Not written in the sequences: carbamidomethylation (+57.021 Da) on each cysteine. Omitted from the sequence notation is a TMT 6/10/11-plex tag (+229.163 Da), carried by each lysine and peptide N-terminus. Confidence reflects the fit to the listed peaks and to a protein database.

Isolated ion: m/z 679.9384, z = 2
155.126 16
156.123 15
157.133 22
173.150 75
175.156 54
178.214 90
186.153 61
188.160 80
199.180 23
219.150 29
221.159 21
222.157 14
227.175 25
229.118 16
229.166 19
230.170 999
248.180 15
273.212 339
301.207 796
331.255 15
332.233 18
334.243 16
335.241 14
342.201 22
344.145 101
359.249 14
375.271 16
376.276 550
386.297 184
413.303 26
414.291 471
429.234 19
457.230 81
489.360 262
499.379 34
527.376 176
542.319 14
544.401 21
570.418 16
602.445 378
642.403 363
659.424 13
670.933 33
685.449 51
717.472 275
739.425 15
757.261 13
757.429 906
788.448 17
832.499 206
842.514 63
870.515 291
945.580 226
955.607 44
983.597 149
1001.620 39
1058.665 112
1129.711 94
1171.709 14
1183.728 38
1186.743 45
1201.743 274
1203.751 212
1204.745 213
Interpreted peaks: y1 (376.276), y2 (489.360), y3 (602.445), y4 (717.472), y5 (832.499), y6 (945.580), y7 (1058.665), b1 (301.207), b2 (414.291), b3 (527.376), b4 (642.403), b5 (757.429), b6 (870.515), b7 (983.597), y1-NH3 (359.249), b5-H2O (739.425), a1 (273.212), a2 (386.297), a3 (499.379), a6 (842.514), a7 (955.607), prec-H2O(2+) (670.933), int. IL-CO (199.180), int. IL (227.175), int. LD (229.118), int. ILD (342.201), int. LDD (344.145), int. ILDD (457.230), whole tag (230.170)
Leading candidate: AILDDLLK [almost certain]
Mods: only the fixed ones; Elemental formula: C57[13C]8H113N11[15N]2O17; Precursor error: +2.6 ppm; Share of listed intensity explained: 81%; Cleavages seen: 7 of 7; Protein: Long-chain-fatty-acid--CoA ligase 1 (Acsl1, P41216); Protein's organism: Mus musculus

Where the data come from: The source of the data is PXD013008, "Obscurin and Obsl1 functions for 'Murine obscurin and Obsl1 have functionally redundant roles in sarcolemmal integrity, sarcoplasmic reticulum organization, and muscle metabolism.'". The sample comes from Mus musculus. Recorded for this sample: run type: fraction series; material: tibialis anterior muscle. Protease used: trypsin. The peptide ions were fragmented by HCD; the mass spectrometer was LTQ Orbitrap Elite.